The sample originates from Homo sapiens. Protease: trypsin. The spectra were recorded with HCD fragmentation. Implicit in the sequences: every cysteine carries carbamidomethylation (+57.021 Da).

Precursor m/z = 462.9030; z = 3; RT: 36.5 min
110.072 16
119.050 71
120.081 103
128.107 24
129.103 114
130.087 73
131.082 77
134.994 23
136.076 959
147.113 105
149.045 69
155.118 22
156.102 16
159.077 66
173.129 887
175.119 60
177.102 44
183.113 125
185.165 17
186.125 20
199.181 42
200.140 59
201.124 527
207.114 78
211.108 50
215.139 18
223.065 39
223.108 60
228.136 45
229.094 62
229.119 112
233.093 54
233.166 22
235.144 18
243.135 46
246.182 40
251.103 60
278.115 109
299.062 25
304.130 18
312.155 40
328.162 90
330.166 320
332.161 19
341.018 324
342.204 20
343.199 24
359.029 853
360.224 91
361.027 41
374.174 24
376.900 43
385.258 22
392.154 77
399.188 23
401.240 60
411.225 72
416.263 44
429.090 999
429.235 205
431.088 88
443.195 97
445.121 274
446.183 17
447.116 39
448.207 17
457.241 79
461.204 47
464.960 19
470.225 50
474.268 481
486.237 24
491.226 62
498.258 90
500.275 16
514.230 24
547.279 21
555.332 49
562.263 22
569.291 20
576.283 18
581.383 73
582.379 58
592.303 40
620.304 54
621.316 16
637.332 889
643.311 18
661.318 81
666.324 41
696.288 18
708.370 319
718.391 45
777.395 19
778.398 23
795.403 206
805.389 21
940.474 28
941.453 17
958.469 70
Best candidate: SIEVYSAYNNVK
ID confidence: 0.99
Molecular formula: C62H95N15O21; Theoretical neutral mass: 1385.6827 Da; Explained intensity: 60%; Backbone bonds with an ion: 10 of 11; Residues whose order the peaks leave open: S1-I2
Marked peaks: y(1) (147.11), y(2) (246.18), y(3) (360.22), y(4) (474.27), y(5) (637.33), y(6) (708.37), y(7) (795.40), y(8) (958.47), b(2) (201.12), b(3) (330.17), b(4) (429.24), b(5) (592.30), y(1)-H2O (129.10), y(1)-NH3 (130.09), y(3)-NH3 (343.20), y(4)-NH3 (457.24), y(5)-NH3 (620.30), y(7)-H2O (777.40), b(2)-H2O (183.11), b(3)-H2O (312.16), b(4)-H2O (411.23), b(6)-H2O (661.32), a(2) (173.13), a(4) (401.24), int. SA-CO (131.08), int. SA (159.08), int. EV-H2O (211.11), int. IE-CO (215.14), int. YS-CO (223.11), int. NN (229.09), int. EV (229.12), int. YS-H2O (233.09), int. IE (243.14), int. YS (251.10), int. YN (278.12), int. NNV (328.16), int. IEV (342.20), int. YNNV (491.23), immonium Y (136.08)